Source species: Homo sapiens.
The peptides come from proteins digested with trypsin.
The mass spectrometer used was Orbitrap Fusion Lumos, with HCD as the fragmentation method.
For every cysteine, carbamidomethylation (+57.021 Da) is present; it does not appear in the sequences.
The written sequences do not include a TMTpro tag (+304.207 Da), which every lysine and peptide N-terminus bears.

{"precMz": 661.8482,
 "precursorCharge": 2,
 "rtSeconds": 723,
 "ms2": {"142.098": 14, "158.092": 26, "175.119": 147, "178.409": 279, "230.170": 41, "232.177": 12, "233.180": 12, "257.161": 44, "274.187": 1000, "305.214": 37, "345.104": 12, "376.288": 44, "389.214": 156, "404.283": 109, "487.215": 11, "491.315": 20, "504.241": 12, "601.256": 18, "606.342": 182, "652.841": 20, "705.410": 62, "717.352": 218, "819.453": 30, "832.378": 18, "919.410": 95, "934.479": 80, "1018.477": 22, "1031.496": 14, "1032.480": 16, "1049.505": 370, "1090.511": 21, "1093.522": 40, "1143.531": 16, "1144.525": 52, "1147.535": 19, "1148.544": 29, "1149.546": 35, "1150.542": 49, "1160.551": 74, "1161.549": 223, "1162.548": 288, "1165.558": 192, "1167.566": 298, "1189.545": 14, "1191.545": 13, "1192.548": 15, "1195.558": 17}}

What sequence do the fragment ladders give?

Neutral precursor mass: 1321.682 Da, from m/z 661.8482 at charge 2+.

Reading the y ions from the C-terminus, with water plus a proton (19.018) as the start:
y1 175.119: +156.101 = R
y2 274.187: +99.068 = V
y3 389.214: +115.027 = D
y4 504.241: +115.027 = D
y6 717.352: +213.111 = a gap, perhaps G + R, or N + V
y7 832.378: +115.026 = D
y8 919.410: +87.032 = S
From the last y ion up to MH+: 403.28 = V with the terminal +304.21

b fragments, read from the N-terminus, starting with one proton (1.007):
b1 404.283: +403.276 = V with the terminal +304.21
b2 491.315: +87.032 = S
b3 606.342: +115.027 = D
b4 705.410: +99.068 = V
b5 819.453: +114.043 = N
b6 934.479: +115.026 = D
b7 1049.505: +115.026 = D
The last b ion falls 255.17 short of MH+ minus water, which corresponds to a gap, perhaps R + V

The matched peptide reads VSDVNDDVR and has a calculated mass of 1321.680 Da.

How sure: 0.99
Marked peaks: {"y1-17": 158.092, "y1": 175.119, "y2-17": 257.161, "y2": 274.187, "tag ion": 305.214, "internal-NDD": 345.104, "a1": 376.288, "y3": 389.214, "b1": 404.283, "y4-17": 487.215, "b2": 491.315, "y4": 504.241, "y5-17": 601.256, "b3": 606.342, "prec-18^2": 652.841, "b4": 705.410, "y6": 717.352, "b5": 819.453, "y7": 832.378, "y8": 919.410, "b6": 934.479, "b7-18": 1031.496, "b7-17": 1032.480, "b7": 1049.505}